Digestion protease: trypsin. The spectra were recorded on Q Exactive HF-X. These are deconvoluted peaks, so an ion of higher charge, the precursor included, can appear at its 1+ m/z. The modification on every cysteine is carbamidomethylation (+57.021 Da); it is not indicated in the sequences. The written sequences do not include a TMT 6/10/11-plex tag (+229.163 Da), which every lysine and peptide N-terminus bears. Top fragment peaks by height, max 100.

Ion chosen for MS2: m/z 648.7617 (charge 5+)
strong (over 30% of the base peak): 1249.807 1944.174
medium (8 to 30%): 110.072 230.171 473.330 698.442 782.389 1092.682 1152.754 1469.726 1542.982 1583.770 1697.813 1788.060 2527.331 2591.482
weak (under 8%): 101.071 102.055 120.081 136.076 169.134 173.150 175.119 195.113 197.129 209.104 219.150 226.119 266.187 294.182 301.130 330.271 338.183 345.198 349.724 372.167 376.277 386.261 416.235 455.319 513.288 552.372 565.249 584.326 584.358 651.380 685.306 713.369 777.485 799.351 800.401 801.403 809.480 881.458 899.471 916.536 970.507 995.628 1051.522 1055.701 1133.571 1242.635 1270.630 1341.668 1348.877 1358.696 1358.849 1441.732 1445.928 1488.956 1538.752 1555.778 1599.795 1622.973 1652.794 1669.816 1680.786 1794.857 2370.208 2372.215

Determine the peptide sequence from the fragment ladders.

Given a precursor m/z of 648.7617 and a charge of 5+, the neutral mass equals 3238.772 Da.

Here is the y series, read from the C-terminus and starting from water plus a proton (19.018):
y1 376.277: +357.259 = K(+229.16)
y2 473.330: +97.053 = P
y4 698.442: +225.112 = a gap, perhaps P + Q
y5 1055.701: +357.259 = K(+229.16)
y6 1152.754: +97.053 = P
y7 1249.807: +97.053 = P
y8 1348.877: +99.070 = V
y9 1445.928: +97.051 = P
y10 1542.982: +97.054 = P
Whole peptide (MH+) minus the last y ion: 1696.80 = a stretch of undetermined residues

b series (read from the N-terminus; start 1.007, a proton):
b1 345.198: +344.191 = D with the terminal +229.16
b2 416.235: +71.037 = A
b3 513.288: +97.053 = P
b4 584.326: +71.038 = A
b5 713.369: +129.043 = E
b6 800.401: +87.032 = S
b7 899.471: +99.070 = V
b8 970.507: +71.036 = A
b9 1133.571: +163.064 = Y
b10 1270.630: +137.059 = H
b11 1341.668: +71.038 = A
b12 1469.726: +128.058 = Q
b13 1583.770: +114.044 = N
b14 1697.813: +114.043 = N
b15 1794.857: +97.044 = P

Reading, N- to C-terminus: DAPAESVAYHAQNNPPVPPK<gap 225.112>PK (unresolved stretches are given as masses).

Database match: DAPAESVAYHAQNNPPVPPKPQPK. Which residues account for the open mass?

Gap 225.112 -> PQ (225.111)
The whole peptide comes to 3238.771 Da, against 3238.772 measured.

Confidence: secure
Fragment ions: imm(Q) = 101.071, imm(E) = 102.055, imm(H) = 110.072, imm(Y) = 136.076, internal PV-CO = 169.134, internal PP = 195.113, internal PV = 197.129, internal HA = 209.104, internal PQ = 226.119, whole tag = 230.171, internal PPV = 294.182, internal YH = 301.130, b1 = 345.198, y4++ = 349.724, internal AYH = 372.167, y1 = 376.277, b2 = 416.235, y2-H2O = 455.319, y2 = 473.330, b3 = 513.288, internal PPK = 552.372, b4 = 584.326, y3-NH3 = 584.358, y4 = 698.442, b5 = 713.369, internal PPKPQ = 777.485, b6-H2O = 782.389, b6 = 800.401, b7-H2O = 881.458, b7 = 899.471, b8 = 970.507, y5 = 1055.701, b9 = 1133.571, y6 = 1152.754, a10 = 1242.635, y7 = 1249.807, b10 = 1270.630, b11 = 1341.668, y8 = 1348.877, a12 = 1441.732, y9 = 1445.928, b12 = 1469.726, y10 = 1542.982, a13 = 1555.778, b13 = 1583.770, a14 = 1669.816, b14-NH3 = 1680.786, b14 = 1697.813, b15 = 1794.857